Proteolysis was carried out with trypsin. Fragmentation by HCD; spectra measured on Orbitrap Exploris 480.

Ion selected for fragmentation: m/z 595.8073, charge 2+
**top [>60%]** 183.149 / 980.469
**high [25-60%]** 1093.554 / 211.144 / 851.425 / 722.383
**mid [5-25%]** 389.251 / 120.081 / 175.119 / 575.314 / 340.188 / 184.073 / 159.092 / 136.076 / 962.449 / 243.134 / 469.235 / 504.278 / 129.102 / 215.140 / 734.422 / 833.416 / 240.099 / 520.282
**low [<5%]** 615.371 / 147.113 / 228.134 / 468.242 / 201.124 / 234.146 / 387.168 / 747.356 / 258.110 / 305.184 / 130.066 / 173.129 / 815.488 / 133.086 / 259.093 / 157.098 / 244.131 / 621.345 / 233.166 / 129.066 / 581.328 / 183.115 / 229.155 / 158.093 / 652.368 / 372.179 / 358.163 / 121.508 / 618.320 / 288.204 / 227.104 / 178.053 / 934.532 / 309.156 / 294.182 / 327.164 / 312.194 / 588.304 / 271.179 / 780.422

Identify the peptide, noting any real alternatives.
PLEEFADTLR, almost certain, 99%

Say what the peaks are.
120.081 → F immonium
158.093 → y1-NH3
175.119 → y1
183.149 → a2
211.144 → b2
215.140 → internal TL
243.134 → internal LE
259.093 → internal EE
271.179 → y2-NH3
288.204 → y2
312.194 → a3
340.188 → b3
372.179 → internal LEE
389.251 → y3
504.278 → y4
575.314 → y5
722.383 → y6
833.416 → y7-H2O
851.425 → y7
980.469 → y8
1093.554 → y9

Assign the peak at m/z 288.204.
m/z 288.204 is due to y2, that is, the last 2 residues (LR), charge 1+.

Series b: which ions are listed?
b2 and b3.